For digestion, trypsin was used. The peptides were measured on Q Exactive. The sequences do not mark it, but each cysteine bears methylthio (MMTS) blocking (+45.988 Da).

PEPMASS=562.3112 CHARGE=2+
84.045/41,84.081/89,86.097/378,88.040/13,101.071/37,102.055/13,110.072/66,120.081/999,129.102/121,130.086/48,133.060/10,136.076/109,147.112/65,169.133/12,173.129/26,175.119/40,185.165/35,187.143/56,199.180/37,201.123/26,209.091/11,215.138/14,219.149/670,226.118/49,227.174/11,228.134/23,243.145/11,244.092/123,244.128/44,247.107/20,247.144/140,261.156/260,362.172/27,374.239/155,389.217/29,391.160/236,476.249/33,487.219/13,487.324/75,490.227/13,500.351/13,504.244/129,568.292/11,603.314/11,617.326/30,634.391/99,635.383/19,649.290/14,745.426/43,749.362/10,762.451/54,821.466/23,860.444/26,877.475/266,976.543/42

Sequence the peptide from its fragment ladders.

Precursor at m/z 562.3112 and 2+, hence neutral mass 1122.608 Da.

In the y series, reading runs from the C-terminus and begins at water plus a proton (19.018):
y1 147.112: +128.094 = K
y2 261.156: +114.044 = N
y3 374.239: +113.083 = L/I
y4 487.324: +113.085 = L/I
y5 634.391: +147.067 = F
y6 762.451: +128.060 = Q
y7 877.475: +115.024 = D
y8 976.543: +99.068 = V
From the final y ion to the full peptide (MH+): 147.07 = F

Stepping through the b ions from the N-terminus, beginning from a proton (1.007):
b2 247.144: +246.137 = maybe F + V; order not shown
b3 362.172: +115.028 = D
b4 490.227: +128.055 = Q

The matching peptide is FVDQFLINK; 1122.607 Da is its calculated mass. Caveat: nothing in these steps tells L from I.

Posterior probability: 0.99
Fragment assignments:
- imm. Q-NH3, 84.045
- imm. K-NH3, 84.081
- imm. L/I, 86.097
- imm. D, 88.040
- imm. Q, 101.071
- imm. F, 120.081
- y1-H2O, 129.102
- y1-NH3, 130.086
- y1, 147.112
- internal-LI-CO, 199.180
- a2, 219.149
- internal-LI, 227.174
- internal-IN, 228.134
- y2-H2O, 243.145
- internal-DQ, 244.092
- y2-NH3, 244.128
- b2, 247.144
- y2, 261.156
- b3, 362.172
- y3, 374.239
- internal-QFL, 389.217
- internal-DQF, 391.160
- y4, 487.324
- b4, 490.227
- internal-DQFL, 504.244
- y5, 634.391
- y6-NH3, 745.426
- y6, 762.451
- y7-NH3, 860.444
- y7, 877.475
- y8, 976.543